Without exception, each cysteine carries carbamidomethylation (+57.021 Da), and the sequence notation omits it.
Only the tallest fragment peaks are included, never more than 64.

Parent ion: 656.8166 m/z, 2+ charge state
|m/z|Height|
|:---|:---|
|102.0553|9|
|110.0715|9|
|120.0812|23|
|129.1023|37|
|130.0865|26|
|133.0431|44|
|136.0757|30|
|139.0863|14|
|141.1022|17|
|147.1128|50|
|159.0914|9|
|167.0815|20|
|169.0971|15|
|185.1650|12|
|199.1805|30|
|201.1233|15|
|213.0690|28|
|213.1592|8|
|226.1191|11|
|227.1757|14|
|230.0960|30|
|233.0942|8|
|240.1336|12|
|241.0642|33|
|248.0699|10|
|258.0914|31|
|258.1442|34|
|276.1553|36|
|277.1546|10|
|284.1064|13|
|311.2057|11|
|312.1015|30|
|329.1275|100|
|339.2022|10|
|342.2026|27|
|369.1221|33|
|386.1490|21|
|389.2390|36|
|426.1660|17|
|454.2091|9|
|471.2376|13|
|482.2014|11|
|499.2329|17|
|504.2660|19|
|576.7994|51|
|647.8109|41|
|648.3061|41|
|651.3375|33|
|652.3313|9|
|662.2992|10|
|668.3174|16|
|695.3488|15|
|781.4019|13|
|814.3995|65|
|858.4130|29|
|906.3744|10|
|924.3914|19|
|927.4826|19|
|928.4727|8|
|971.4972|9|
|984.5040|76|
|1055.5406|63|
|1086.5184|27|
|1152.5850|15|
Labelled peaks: [(147.11, "y1 +K"), (276.16, "y2 +E"), (389.24, "y3 +I"), (504.27, "y4 +D"), (651.34, "y5 +F"), (814.40, "y6 +Y"), (927.48, "y7 +L"), (984.50, "y8 +G"), (1055.54, "y9 +A"), (1152.59, "y10 +P"), (576.80, "y10(2+)"), (258.09, "b2 +CP"), (329.13, "b3 +A"), (386.15, "b4 +G"), (499.23, "b5 +L"), (662.30, "b6 +Y"), (924.39, "b8 +FD"), (129.10, "y1-H2O"), (130.09, "y1-NH3"), (258.14, "y2-H2O"), (906.37, "b8-H2O"), (133.04, "a1"), (230.10, "a2"), (471.24, "a5"), (647.81, "p-H2O(2+)"), (648.31, "p-NH3(2+)"), (141.10, "int PA-CO"), (169.10, "int PA"), (226.12, "int PAG"), (277.15, "int LY"), (339.20, "int PAGL"), (426.17, "int YFD"), (102.06, "E immonium"), (120.08, "F immonium"), (136.08, "Y immonium")]
Call: CPAGLYFDIEK
How sure: 99%
Modified residues: only the fixed ones | Formula: C60H89N13O18S | Theoretical neutral mass: 1311.6169 Da | Bond coverage: 10 of 10 | Measured neutral mass: 1311.619 Da | Order taken from the database: none

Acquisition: Sample source (organism): Psylliodes chrysocephalus. Sample details: material: whole body, adult females (pool of 4). Protease: trypsin. How were the spectra acquired? On Q Exactive, using HCD.